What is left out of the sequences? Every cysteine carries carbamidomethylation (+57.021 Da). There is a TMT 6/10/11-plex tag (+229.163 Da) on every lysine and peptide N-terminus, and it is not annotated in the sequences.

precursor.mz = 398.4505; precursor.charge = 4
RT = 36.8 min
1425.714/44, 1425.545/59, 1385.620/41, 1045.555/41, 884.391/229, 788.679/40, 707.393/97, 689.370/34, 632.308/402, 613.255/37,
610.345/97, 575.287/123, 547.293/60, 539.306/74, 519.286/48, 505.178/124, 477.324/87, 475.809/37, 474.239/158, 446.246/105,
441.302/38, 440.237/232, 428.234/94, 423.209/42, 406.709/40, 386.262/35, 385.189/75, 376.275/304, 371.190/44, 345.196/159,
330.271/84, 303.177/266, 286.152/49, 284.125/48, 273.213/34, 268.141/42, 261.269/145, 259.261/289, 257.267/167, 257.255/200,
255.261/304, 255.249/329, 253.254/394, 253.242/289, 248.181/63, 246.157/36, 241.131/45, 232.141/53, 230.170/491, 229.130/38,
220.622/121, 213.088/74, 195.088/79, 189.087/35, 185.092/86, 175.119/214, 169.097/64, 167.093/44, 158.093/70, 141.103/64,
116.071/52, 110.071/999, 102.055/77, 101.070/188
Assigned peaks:
m/z 102.055: immonium E
m/z 110.071: immonium H
m/z 141.103: int(PA-CO)
m/z 158.093: y1-NH3
m/z 167.093: int(GH-CO)
m/z 169.097: int(PA)
m/z 175.119: y1
m/z 185.092: int(DP-CO)
m/z 195.088: int(GH)
m/z 213.088: int(DP)
m/z 220.622: y4++
m/z 229.130: y2-NH3
m/z 230.170: cleaved tag
m/z 246.157: y2
m/z 284.125: int(DPA)
m/z 286.152: y3-NH3
m/z 303.177: y3
m/z 345.196: b1
m/z 385.189: b5++
m/z 423.209: y4-NH3
m/z 440.237: y4
m/z 446.246: a2
m/z 474.239: b2
m/z 539.306: y5
m/z 547.293: a3
m/z 575.287: b3
m/z 610.345: y6
m/z 632.308: b4
m/z 707.393: y7
m/z 884.391: b6
Best match: DETGHDPAVHGAR
P(correct): 99%
PTMs: only the fixed ones
Elemental formula: C63[13C]4H104N21[15N]O23
Calculated mass: 1589.7749 Da
Mass error: -1.3 ppm
Intensity explained: 55%
Bond coverage: 12 of 12
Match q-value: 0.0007
Protein: Peroxin-19 (MGAL_10B046529, A0A8B6H8H9)
Measured neutral mass: 1589.773 Da
Residues whose order the peaks leave open: none

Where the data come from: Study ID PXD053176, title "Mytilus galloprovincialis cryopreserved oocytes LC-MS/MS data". Organism(s): Mytilus galloprovincialis. Sample conditions: material: oocytes; multiplexed conditions: seawater control, DMSO 1.5 M, ethylene glycol 1.5 M, each cryoprotectant with flash freezing or monitored slow freezing; fraction: 1. For digestion, trypsin was used. Data were collected on LTQ Orbitrap Elite.